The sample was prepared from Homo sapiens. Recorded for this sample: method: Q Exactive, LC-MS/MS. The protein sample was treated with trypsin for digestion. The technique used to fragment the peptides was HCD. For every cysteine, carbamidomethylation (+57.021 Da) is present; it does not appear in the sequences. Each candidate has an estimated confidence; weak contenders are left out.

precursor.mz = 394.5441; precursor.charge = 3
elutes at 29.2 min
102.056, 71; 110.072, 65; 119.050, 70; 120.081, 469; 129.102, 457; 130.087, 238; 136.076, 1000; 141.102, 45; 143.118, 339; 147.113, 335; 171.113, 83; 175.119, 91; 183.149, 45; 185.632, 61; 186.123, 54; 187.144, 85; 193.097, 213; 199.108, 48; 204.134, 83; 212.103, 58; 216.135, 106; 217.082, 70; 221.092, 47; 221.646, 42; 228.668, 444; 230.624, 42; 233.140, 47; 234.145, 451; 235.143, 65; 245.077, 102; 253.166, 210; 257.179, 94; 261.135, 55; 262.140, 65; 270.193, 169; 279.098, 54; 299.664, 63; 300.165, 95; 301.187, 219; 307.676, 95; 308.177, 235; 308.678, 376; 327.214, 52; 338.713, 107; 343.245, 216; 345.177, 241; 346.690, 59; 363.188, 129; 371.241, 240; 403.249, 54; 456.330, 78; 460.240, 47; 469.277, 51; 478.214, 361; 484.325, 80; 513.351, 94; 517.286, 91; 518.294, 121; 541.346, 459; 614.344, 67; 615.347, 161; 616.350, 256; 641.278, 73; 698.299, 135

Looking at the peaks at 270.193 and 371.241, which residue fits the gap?
With a residue mass of 101.048, threonine (T) matches the gap of 101.048.

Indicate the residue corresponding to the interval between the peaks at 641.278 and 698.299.
Between the peaks lies a gap of 57.021, matching glycine (G), for which the residue mass is 57.021.

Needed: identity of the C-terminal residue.
Lysine [K].

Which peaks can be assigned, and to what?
{"147.113": "y1 +K", "234.145": "y2 +S", "363.188": "y3 +E", "478.214": "y4 +D", "641.278": "y5 +Y", "698.299": "y6 +G", "270.193": "b2 +LR", "371.241": "b3 +T", "186.123": "b3(2+)", "484.325": "b4 +L", "541.346": "b5 +G", "129.102": "y1-H2O", "130.087": "y1-NH3", "216.135": "y2-H2O", "345.177": "y3-H2O", "253.166": "b2-NH3", "343.245": "a3", "456.330": "a4", "513.351": "a5", "143.118": "LG-CO internal", "171.113": "LG internal", "193.097": "GY-CO internal", "217.082": "ES internal", "221.092": "GY internal", "245.077": "DE internal", "279.098": "YD internal", "102.056": "immonium E", "136.076": "immonium Y"}

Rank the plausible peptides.
LRTLGYDESK (0.99)

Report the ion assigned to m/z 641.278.
Ion: y5. m/z: 641.278. Corresponds to the last 5 residues (YDESK), charge 1+.

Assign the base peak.
The peak at m/z 136.076 is the ion immonium Y, which here means the immonium ion of tyrosine.